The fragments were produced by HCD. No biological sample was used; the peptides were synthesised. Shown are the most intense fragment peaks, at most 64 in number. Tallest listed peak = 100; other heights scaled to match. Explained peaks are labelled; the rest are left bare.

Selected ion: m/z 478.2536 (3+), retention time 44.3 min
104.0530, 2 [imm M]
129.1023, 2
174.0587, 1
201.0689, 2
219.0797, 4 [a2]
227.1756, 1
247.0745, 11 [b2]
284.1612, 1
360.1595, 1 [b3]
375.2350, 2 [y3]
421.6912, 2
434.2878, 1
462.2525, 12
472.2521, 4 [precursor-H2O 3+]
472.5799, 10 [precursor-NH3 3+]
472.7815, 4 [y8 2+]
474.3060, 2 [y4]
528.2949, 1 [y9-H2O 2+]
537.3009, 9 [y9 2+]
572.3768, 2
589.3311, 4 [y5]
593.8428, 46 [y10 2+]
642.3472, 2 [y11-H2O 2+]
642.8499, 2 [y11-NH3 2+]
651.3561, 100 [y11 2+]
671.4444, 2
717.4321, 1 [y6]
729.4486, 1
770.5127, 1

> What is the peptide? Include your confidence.
1. MDLENLKDVLSR [99%]